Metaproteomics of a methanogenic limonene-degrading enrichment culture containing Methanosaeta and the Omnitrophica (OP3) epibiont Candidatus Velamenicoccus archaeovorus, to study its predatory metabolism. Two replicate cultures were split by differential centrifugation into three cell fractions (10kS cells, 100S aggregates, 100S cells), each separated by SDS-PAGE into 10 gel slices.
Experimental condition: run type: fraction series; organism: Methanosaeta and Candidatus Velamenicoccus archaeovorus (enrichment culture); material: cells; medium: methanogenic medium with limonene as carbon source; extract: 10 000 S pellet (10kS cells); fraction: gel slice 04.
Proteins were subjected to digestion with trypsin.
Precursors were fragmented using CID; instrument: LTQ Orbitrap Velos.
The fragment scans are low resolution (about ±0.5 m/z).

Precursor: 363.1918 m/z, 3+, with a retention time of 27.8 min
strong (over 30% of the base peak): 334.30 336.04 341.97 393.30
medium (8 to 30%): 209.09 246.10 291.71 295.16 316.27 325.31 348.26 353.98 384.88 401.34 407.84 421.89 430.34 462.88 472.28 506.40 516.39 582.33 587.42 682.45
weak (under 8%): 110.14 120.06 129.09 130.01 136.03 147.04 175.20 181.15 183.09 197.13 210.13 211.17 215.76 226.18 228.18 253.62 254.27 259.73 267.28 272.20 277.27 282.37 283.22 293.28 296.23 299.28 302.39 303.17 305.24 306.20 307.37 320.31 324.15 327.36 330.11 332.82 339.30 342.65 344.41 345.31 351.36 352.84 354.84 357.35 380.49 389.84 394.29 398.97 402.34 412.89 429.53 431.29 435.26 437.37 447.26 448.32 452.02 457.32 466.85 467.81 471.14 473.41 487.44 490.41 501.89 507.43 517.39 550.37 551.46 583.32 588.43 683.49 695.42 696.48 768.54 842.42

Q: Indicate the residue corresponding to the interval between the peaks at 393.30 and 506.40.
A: The gap is 113.10, which matches leucine or isoleucine (L/I), residue mass 113.08.

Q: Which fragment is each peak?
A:
120.06	immonium F
246.10	y2
291.71	b4++
320.31	b2
348.26	b5++
384.88	y6++
393.30	y3
394.29	y3 iso1
421.89	b6++
435.26	b3
506.40	y4
507.43	y4 iso1
582.33	b4
583.32	b4 iso1
695.42	b5
696.48	b5 iso1

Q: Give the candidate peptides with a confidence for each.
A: YRDM(ox)LFVK
Reliability: 99%
Next best: none close

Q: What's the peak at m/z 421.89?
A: The peak at m/z 421.89 is the ion b6++, which here means the first 6 residues (YRDMLF), charge 2+.

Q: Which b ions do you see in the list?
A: b2, b3, b4, b5 and b6.

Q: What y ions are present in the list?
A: y2, y3, y4 and y6.

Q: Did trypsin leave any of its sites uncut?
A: It contains 1, located after R2.